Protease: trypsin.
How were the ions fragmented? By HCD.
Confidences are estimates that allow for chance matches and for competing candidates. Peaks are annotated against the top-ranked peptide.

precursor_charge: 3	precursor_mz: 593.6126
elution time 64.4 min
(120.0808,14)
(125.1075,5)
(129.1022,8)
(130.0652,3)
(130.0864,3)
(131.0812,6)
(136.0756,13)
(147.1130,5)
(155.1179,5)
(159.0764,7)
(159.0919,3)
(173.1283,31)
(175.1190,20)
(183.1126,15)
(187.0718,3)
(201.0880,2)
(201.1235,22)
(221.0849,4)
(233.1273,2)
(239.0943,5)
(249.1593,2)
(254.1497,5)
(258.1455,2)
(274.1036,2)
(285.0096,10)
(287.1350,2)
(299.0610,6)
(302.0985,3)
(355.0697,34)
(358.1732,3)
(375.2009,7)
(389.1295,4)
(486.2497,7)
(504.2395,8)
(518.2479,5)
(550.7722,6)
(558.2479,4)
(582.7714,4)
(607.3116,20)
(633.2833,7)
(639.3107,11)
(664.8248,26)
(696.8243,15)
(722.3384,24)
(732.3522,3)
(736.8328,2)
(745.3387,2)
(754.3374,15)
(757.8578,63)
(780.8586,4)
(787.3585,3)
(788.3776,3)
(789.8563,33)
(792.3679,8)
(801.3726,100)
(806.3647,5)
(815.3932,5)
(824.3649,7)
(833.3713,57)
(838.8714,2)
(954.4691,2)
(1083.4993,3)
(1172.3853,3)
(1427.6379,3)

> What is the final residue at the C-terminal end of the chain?
That is arginine (R).

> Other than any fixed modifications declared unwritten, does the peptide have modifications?
Yes. Mods: oxidation on M9.

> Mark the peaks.
175.1190	y1
375.2009	y3
504.2395	y4
633.2833	y5
732.3522	y6
518.2479	y8++
582.7714	y9++
639.3107	y10++
696.8243	y11++
754.3374	y12++
789.8563	y13++
833.3713	y14++
201.1235	b2
287.1350	y2-NH3
358.1732	y3-NH3
815.3932	y7-CH4SO
486.2497	y8-CH4SO++
550.7722	y9-CH4SO++
607.3116	y10-CH4SO++
664.8248	y11-CH4SO++
722.3384	y12-CH4SO++
745.3387	y12-H2O++
757.8578	y13-CH4SO++
780.8586	y13-H2O++
801.3726	y14-CH4SO++
824.3649	y14-H2O++
183.1126	b2-H2O
254.1497	b3-H2O
173.1283	a2
274.1036	internal SAD
302.0985	internal ADD
389.1295	internal SADD

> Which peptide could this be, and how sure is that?
LSADDIERM(+15.99)VEEAER (prob. 0.99)